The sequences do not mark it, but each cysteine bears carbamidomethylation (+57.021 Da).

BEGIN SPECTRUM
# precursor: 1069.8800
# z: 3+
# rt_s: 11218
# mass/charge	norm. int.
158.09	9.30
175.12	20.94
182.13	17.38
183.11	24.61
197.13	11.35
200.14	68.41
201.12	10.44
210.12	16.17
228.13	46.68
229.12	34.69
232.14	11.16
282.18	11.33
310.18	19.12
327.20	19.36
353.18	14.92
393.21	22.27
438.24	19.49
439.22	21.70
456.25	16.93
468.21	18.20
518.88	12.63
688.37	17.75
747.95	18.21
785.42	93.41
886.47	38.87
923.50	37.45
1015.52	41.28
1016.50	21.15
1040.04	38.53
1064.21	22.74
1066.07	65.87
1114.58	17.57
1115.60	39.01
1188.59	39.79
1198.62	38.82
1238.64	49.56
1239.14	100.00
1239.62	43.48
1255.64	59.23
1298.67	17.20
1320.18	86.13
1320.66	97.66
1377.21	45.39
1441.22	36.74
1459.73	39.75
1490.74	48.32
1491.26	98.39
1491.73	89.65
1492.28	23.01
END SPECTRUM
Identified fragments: 175.12 = y1, 688.37 = y7, 785.42 = y8, 393.21 = y8(2+), 886.47 = y9, 1015.52 = y10, 1114.58 = y11, 923.50 = y17(2+), 1066.07 = y20(2+), 1238.64 = y23(2+), 1441.22 = y26(2+), 1490.74 = y27(2+), 228.13 = b2, 327.20 = b3, 456.25 = b4, 158.09 = y1-17, 210.12 = b2-18, 310.18 = b3-17, 438.24 = b4-18, 439.22 = b4-17, 200.14 = a2, 1064.21 = precursor-17(3+), 201.12 = internal-VE-28, 229.12 = internal-VE, 1239.14 = y23(2+)+i, 1491.26 = y27(2+)+i
Plausible peptides: {"QVVELYTEDGLDRPFFAIVETPGSGNVVR": "90%"}
Chemical formula: C144H223N37O46
Calculated mass: 3206.6248 Da
Mass error: -2.1 ppm
Intensity explained: 55%
Bonds covered: 12 of 28
Measured neutral mass: 3206.618 Da
Stretches of unproven order: Q1-V2, L5-Y6, T7-D9, G10-D12, R13-I18, G23-V28

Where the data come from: Sample details: organism: marine phytoplankton community (marine metagenome); material: seawater particulate biomass on GFF filter; setting: coastal Antarctic surface ocean, shipboard incubation; treatment: unamended control. Cleaved with trypsin. Recorded on Orbitrap Fusion.